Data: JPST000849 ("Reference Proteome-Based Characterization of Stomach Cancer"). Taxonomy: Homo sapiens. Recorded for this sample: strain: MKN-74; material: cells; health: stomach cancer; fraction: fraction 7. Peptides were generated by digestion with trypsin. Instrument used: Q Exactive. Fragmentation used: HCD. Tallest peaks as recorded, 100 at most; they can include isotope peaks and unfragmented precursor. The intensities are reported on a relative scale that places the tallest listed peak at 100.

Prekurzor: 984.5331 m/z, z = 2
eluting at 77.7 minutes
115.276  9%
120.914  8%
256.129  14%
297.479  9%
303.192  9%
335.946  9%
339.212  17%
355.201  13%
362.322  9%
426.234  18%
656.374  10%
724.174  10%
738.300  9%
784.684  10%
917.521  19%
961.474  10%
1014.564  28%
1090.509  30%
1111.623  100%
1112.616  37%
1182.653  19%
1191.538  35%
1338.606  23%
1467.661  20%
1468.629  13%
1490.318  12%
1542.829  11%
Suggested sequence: SPAVATSTAAPPPPSSPLPSK[Label:13C(6)15N(2)] (90%)
Modified residues: a heavy SILAC label on K21
Error: +3.1 ppm
Share of listed intensity explained: 47%
Bond coverage: 8 of 20
From protein: Ubiquitin-associated protein 2-like (UBAP2L, Q14157)
Location: 439-459
Residues whose order the peaks leave open: S1-A3, T6-A9, P13-L18, P19-K21
Explained peaks:
339.212	y3 +PSK[Label:13C(6)15N(2)]
917.521	y9
1014.564	y10 +P
1111.623	y11 +P
1182.653	y12 +A
1542.829	y16
256.129	b3 +SPA
355.201	b4 +V
426.234	b5 +A